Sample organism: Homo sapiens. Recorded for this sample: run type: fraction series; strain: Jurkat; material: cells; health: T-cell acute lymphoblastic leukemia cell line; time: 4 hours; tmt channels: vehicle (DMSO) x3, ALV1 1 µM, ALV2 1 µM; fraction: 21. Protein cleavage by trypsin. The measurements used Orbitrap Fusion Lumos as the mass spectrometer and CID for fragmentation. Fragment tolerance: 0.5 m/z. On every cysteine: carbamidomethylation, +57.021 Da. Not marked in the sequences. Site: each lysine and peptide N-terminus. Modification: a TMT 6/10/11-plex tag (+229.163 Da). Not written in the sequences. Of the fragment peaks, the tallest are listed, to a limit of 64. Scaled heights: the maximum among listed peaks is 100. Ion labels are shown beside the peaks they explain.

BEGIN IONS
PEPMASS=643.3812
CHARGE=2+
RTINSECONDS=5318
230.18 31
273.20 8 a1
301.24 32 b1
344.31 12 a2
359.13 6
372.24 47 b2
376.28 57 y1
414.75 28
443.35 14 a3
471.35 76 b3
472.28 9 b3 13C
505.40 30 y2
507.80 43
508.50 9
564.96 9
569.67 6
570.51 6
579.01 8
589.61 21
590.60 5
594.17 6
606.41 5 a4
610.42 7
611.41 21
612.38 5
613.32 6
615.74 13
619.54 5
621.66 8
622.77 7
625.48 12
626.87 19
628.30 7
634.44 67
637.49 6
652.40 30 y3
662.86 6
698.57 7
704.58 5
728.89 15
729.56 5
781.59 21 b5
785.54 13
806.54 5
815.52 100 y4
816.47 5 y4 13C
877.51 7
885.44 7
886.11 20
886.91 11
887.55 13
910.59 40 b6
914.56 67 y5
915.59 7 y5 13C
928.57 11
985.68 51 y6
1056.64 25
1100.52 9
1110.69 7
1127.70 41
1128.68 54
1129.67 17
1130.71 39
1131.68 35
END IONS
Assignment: AAVYFEK
Certainty: 0.99
Modifications: only the fixed ones; Elemental formula: C56[13C]8H98N10[15N]2O15; Calculated mass: 1284.7484 Da; Error: -0.4 ppm; Share of listed intensity explained: 46%; Backbone bonds with an ion: 6 of 6; Species: Homo sapiens